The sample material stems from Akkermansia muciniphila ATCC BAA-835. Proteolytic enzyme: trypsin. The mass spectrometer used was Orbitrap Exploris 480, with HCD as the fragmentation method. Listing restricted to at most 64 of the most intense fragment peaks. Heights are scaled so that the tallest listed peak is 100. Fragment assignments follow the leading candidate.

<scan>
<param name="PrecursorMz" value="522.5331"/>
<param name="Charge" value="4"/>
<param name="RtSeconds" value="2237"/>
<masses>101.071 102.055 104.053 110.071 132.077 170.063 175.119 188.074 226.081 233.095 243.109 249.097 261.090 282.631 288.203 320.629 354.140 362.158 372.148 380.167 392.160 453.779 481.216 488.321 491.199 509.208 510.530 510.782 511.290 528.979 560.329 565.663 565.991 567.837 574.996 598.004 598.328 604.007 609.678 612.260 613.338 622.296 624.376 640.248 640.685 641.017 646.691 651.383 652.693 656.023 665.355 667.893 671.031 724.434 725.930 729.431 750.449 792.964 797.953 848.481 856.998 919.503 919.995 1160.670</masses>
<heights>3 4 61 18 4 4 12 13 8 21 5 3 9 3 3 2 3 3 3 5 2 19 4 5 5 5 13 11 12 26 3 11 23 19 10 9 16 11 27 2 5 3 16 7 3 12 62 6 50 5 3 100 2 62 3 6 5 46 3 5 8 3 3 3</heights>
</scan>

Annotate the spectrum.
m/z 101.071: Q immonium
m/z 102.055: E immonium
m/z 104.053: M immonium
m/z 110.071: H immonium
m/z 175.119: y1
m/z 233.095: a2
m/z 243.109: int. NQ
m/z 261.090: b2
m/z 288.203: y2
m/z 320.629: b5++
m/z 380.167: int. NQH
m/z 453.779: y7++
m/z 488.321: y4
m/z 509.208: int. ENQH
m/z 511.290: y8++
m/z 528.979: y13+++
m/z 567.837: y9++
m/z 609.678: y15+++
m/z 612.260: a5
m/z 624.376: y10++
m/z 640.248: b5
m/z 651.383: y5
m/z 652.693: y16+++
m/z 667.893: y11++
m/z 724.434: y12++
m/z 750.449: y6
m/z 792.964: y13++
m/z 848.481: y14-NH3++
m/z 856.998: y14++

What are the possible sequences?
MENQHLSLLDRVYTVLR
P(correct): 0.99

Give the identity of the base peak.
It is y11++ at m/z 667.893: the last 11 residues (SLLDRVYTVLR), charge 2+.